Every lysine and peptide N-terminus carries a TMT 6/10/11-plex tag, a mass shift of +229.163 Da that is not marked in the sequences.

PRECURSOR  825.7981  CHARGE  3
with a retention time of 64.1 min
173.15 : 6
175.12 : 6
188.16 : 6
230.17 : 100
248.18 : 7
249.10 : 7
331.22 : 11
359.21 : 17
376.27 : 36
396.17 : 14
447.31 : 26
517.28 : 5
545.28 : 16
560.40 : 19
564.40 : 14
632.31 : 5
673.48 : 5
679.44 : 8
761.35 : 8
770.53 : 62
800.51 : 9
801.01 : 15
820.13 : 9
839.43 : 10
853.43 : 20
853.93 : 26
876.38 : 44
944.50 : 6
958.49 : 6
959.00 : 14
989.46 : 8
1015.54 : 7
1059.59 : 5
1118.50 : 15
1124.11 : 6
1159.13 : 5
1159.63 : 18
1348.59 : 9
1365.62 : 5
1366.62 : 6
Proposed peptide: EGESEDLETEKPIIAK
Match probability: 99%
Modifications: only the fixed ones
Mass error: +0.0 ppm
Measured neutral mass: 2474.372 Da
Annotation: 376.27 is y1; 447.31 is y2; 560.40 is y3; 673.48 is y4; 770.53 is y5; 564.40 is y6^2; 679.44 is y8^2; 800.51 is y10^2; 359.21 is b1; 545.28 is b3; 632.31 is b4; 761.35 is b5; 876.38 is b6; 989.46 is b7; 1118.50 is b8; 1348.59 is b10; 853.43 is b11^2; 958.49 is b13^2; 331.22 is a1; 517.28 is a3; 820.13 is precursor-17^3; 230.17 is tag ion; 801.01 is y10^2+i; 853.93 is b11^2+i

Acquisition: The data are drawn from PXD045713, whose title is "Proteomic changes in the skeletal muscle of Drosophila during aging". Organism: Drosophila melanogaster. Recorded for this sample: run type: fraction series; strain: w1118; material: thorax (skeletal muscle), male; mixed conditions: age 1 week and 8 weeks; fraction: 4. Proteolytic enzyme: trypsin. Instrument: Orbitrap Fusion; fragmentation: HCD.